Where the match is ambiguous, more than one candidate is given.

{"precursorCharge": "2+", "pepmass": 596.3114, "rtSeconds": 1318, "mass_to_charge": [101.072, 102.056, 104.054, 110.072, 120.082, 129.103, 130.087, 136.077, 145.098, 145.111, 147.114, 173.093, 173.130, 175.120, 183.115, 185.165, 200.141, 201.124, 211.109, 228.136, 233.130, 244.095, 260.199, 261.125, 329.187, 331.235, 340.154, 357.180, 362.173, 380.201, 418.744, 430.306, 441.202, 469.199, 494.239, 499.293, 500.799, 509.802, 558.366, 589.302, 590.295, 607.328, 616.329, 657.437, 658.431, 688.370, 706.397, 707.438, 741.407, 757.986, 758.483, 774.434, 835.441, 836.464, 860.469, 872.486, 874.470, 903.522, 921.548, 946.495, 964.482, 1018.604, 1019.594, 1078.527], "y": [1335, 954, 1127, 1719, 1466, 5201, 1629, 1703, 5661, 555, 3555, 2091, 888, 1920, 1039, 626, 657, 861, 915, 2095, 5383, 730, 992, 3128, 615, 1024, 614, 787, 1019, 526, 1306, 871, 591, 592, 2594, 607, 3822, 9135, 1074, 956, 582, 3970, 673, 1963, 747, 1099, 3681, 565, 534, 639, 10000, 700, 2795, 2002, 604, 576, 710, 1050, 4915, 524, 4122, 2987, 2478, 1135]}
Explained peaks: y1 +R (175.12); y4 +SMT (494.24); y5 +L (607.33); y6 +V (706.40); y7 +E (835.44); y8 +E (964.48); y9 +N (1078.53); b2 +LN (228.14); b3 +E (357.18); y5-NH3 (590.30); b2-NH3 (211.11); b3-NH3 (340.15); b4-NH3 (469.20); a2 (200.14); a3 (329.19); imm E (102.06); imm M (104.05)
Peptide call: LNEEVLSMTR [99%]
Mods: none
Elemental formula: C49H86N14O18S
Monoisotopic mass: 1190.5965 Da
Precursor error: +9.8 ppm
Cleavages seen: 7 of 9
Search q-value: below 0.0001
From protein: Transposase (DEACI_3332, A0A8S0VY61)
Position in protein: 260-269
Further peaks fit a co-eluting peptide: TAPYTVQVAIK (2+, m/z 595.85): y1 (147.11); b2 (173.09); y2 (260.20); y3 (331.24); y4 (430.31); y5 (558.37); y6 (657.44); y7 (758.48); y8 (921.55); y9 (1018.60)

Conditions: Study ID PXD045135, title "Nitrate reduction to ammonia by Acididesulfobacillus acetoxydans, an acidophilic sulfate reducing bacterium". Organism of origin: Acididesulfobacillus acetoxydans. Sample conditions: strain: DSM 29876; material: cells; medium: anoxic basal medium with glycerol and yeast extract; time: mid-exponential phase; treatment: nitrate as electron acceptor (20 mM nitrate). Digested with trypsin. Fragmentation: HCD; instrument: Orbitrap Exploris 480.